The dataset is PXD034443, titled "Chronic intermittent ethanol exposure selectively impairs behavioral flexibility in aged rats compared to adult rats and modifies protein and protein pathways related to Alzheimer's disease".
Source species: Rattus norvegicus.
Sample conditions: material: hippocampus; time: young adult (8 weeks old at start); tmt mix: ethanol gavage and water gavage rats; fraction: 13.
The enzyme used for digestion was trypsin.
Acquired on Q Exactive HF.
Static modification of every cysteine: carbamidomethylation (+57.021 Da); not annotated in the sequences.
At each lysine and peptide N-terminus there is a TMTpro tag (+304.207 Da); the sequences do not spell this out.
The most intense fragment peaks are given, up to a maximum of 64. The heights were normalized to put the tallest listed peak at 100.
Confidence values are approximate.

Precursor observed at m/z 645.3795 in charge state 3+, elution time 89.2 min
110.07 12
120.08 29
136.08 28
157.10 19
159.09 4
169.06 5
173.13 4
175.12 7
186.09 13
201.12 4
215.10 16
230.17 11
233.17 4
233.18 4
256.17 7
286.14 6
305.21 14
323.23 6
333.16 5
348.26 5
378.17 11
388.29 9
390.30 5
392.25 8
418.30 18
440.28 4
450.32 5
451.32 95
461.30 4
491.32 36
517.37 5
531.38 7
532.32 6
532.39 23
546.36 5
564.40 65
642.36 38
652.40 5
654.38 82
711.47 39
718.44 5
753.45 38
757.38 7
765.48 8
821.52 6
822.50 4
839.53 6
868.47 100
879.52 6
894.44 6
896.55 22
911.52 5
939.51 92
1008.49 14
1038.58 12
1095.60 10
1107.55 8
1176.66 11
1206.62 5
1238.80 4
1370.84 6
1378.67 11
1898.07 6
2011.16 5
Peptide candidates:
1. SVYVDAVGQFLK (secure)
Monoisotopic mass: 1933.1170 Da | Precursor error: -0.2 ppm | Bonds covered: 11 of 11 | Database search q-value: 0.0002 | Stretches of unproven order: none
Peak labels: 120.08 is immonium F; 136.08 is immonium Y; 157.10 is internal VG; 186.09 is internal GQ; 215.10 is internal VD; 286.14 is internal VDA; 305.21 is whole tag; 333.16 is internal GQF; 378.17 is internal YVD; 392.25 is b(1); 451.32 is y(1); 491.32 is b(2); 564.40 is y(2); 654.38 is b(3); 711.47 is y(3); 753.45 is b(4); 821.52 is y(4)-H2O; 822.50 is y(4)-NH3; 839.53 is y(4); 868.47 is b(5); 879.52 is y(5)-NH3; 896.55 is y(5); 911.52 is a(6); 939.51 is b(6); 1038.58 is b(7); 1095.60 is b(8)